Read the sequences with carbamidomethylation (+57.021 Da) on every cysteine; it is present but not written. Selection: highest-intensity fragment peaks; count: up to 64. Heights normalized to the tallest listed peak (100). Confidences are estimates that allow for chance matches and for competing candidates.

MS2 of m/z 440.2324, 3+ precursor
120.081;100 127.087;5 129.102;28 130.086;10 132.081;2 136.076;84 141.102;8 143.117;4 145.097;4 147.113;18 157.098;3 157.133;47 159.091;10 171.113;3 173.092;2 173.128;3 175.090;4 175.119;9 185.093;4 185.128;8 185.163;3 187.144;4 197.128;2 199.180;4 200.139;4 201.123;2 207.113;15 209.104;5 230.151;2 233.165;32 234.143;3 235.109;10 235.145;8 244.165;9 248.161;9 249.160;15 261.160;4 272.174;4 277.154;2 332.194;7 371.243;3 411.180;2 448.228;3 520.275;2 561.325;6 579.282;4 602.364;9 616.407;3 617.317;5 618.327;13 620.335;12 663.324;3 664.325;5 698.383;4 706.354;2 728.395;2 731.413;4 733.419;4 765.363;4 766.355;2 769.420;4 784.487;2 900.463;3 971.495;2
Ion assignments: y1 +K (147.113), y2 +T (248.161), y5 +ALE (561.325), y6 +H (698.383), y7 +A (769.420), y8 +M (900.463), y9 +A (971.495), b2 +AL (185.128), y1-H2O (129.102), y1-NH3 (130.086), y2-H2O (230.151), a2 (157.133), AMAH internal (411.180), immonium Y (136.076)
Putative peptide: ALYAMAHALETK, 99%
Modified residues: none; Calculated monoisotopic mass: 1317.6751 Da; Error: +0.2 ppm; Neutral mass: 1317.675 Da

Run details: The peptides result from digestion with trypsin. Precursors were fragmented using HCD; instrument: Q Exactive HF.